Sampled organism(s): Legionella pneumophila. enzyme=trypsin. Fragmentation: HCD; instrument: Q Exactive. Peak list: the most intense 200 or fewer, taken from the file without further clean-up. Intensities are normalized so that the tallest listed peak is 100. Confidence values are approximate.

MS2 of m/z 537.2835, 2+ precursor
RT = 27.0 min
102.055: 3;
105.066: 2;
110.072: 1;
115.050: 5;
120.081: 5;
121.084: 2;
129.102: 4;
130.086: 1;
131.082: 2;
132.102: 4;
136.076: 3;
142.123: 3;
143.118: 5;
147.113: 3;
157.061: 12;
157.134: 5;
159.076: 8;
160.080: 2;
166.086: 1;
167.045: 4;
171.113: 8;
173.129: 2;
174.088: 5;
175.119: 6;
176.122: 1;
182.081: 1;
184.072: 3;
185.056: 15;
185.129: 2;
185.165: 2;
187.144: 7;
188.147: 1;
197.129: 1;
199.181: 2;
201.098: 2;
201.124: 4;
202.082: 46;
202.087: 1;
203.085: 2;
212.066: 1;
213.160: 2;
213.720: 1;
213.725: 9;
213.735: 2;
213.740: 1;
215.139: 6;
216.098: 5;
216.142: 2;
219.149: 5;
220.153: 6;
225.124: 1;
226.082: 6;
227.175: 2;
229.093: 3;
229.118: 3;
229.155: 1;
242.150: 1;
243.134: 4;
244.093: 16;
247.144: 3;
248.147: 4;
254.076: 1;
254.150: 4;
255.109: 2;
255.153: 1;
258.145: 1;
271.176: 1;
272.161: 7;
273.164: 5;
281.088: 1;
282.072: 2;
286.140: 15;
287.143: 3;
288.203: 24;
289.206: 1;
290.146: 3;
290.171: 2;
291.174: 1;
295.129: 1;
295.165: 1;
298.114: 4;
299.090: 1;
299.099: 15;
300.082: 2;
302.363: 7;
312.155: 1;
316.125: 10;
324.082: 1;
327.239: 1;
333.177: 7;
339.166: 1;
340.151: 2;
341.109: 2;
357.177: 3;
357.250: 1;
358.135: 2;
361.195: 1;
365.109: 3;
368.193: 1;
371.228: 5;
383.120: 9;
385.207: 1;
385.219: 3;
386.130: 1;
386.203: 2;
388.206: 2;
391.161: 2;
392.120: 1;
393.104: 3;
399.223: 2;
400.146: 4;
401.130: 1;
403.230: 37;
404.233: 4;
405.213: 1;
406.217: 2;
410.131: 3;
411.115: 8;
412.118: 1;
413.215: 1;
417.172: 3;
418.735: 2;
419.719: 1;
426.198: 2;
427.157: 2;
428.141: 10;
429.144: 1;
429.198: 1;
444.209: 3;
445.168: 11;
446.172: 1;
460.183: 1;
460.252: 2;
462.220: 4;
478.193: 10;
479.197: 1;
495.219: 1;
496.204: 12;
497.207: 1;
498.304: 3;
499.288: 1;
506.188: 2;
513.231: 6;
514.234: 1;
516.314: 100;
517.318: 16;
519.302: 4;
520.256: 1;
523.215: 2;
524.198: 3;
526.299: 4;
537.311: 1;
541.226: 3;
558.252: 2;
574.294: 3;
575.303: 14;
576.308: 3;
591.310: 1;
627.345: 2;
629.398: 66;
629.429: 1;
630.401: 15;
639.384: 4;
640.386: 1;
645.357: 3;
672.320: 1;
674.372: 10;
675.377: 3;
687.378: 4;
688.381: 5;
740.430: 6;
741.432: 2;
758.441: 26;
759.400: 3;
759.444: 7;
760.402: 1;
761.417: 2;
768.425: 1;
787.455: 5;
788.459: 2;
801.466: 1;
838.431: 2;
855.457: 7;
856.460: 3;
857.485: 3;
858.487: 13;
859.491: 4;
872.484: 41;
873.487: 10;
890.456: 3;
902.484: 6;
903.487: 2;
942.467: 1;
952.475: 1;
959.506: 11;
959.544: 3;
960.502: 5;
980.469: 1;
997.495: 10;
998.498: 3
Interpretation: SNNEIIDRI
Confidence in the match: 99%
Mods: none | Monoisotopic mass: 1072.5513 Da | Backbone bonds with an ion: 7 of 8 | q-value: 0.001 | Protein's organism: Legionella pneumophila | Precursor neutral mass: 1072.552 Da | Residues the ladder does not order: S1-N2
Peak assignments:
132.10 → y1
288.20 → y2
403.23 → y3
516.31 → y4
629.40 → y5
758.44 → y6
872.48 → y7
202.08 → b2
316.13 → b3
445.17 → b4
558.25 → b5
942.47 → b8
271.18 → y2-17
385.22 → y3-18
386.20 → y3-17
498.30 → y4-18
499.29 → y4-17
740.43 → y6-18
855.46 → y7-17
184.07 → b2-18
185.06 → b2-17
298.11 → b3-18
299.10 → b3-17
427.16 → b4-18
428.14 → b4-17
541.23 → b5-17
174.09 → a2
417.17 → a4
199.18 → internal-II-28
201.10 → internal-NN-28
201.12 → internal-ID-28
215.14 → internal-EI-28
216.10 → internal-NE-28
225.12 → internal-EI-18
226.08 → internal-NE-18
227.18 → internal-II
229.09 → internal-NN
229.12 → internal-ID
243.13 → internal-EI
244.09 → internal-NE
339.17 → internal-NEI-18
357.18 → internal-NEI
358.14 → internal-NNE
102.06 → imm E
203.09 → b2+i
216.14 → internal-EI-28+i
289.21 → y2+i
404.23 → y3+i
429.14 → b4-17+i
446.17 → b4+i
517.32 → y4+i
630.40 → y5+i
741.43 → y6-18+i
759.44 → y6+i
856.46 → y7-17+i
873.49 → y7+i
Likely also present: LGDLVLEGEK/2 at m/z 536.80, with y1 147.11, b2 171.11, b3 286.14, y3 333.18, b4 399.22, y4 462.22, y5 575.30, y6 674.37, y7 787.46, y8 902.48, y9 959.51